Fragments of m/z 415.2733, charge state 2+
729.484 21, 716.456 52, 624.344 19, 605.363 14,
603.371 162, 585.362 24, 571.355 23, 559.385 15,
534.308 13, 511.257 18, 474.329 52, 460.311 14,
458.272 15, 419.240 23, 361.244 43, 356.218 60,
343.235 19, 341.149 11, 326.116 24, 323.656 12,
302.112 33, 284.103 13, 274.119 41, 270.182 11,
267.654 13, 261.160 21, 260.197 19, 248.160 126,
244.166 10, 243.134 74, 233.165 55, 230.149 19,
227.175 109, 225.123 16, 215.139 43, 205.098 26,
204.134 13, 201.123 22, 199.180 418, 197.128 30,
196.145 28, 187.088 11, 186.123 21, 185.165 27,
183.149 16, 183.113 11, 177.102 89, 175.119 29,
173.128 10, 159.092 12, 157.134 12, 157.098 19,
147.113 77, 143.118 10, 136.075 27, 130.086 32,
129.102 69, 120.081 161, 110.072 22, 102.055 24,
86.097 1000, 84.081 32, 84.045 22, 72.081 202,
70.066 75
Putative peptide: LLELITK
Confidence in the match: 45%
Runners-up: IIEILTK (confidence 45%)
Observed mass: 828.532 Da
Explained peaks under the best match:
84.045  immonium E-18
84.081  immonium K-17
86.097  immonium L/I
102.055  immonium E
129.102  y1-18
130.086  y1-17
147.113  y1
197.128  internal-IT-18
199.180  a2
215.139  internal-IT
225.123  internal-LE-18
227.175  b2
230.149  y2-18
243.134  internal-LE
248.160  y2
343.235  y3-18
356.218  b3
361.244  y3
474.329  y4
585.362  y5-18
603.371  y5
716.456  y6
Probably mixed in: VGLVSILK (2+, m/z 414.78): b2 157.098, y2 260.197, b3 270.182, y4 460.311, y5 559.385, y7 729.484

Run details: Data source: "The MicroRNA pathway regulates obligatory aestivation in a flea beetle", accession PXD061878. The sample was prepared from Psylliodes chrysocephalus. Peptides were produced with trypsin as the protease. Which instrument and fragmentation? Q Exactive and HCD.